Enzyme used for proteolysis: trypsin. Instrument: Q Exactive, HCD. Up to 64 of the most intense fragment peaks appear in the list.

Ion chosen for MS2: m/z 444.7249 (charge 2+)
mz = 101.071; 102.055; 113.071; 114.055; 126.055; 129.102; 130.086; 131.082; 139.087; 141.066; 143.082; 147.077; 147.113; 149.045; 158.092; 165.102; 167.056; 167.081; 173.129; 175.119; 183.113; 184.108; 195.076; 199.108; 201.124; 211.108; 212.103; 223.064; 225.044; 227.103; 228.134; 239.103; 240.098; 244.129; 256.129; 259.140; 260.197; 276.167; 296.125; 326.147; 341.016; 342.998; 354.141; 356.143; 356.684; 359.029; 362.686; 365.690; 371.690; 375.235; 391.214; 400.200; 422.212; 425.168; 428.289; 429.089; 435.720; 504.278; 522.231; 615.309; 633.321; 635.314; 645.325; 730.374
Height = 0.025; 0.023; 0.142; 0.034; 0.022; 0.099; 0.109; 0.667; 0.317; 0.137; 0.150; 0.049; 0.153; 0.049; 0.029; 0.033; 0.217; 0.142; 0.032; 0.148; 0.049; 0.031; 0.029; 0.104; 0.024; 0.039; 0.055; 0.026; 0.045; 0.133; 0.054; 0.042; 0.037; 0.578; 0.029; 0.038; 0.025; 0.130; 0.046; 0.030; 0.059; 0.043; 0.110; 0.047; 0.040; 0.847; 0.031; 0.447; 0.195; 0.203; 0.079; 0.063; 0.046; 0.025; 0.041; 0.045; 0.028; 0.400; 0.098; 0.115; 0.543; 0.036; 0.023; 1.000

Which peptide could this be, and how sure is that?
[Carbamidomethyl]-TPEEVTR - 0.90

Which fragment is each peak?
y6+ 730.37, a1+ 131.08, y4-NH3++ 244.13, y5+ 633.32, y6++ 365.69, y4+ 504.28, y3+ 375.24, y1+ 175.12, int(PE) 227.10, y2+ 276.17, y5-H2O+ 615.31, int(PE-CO) 199.11, a2+ 228.13, int(VT-H2O) 183.11, int(PEE) 356.14, y6-H2O++ 356.68, y2-NH3+ 259.14, int(VT-CO) 173.13, y1-NH3+ 158.09, b2+ 256.13, prec-H2O++ 435.72, int(VT) 201.12, imm(E) 102.06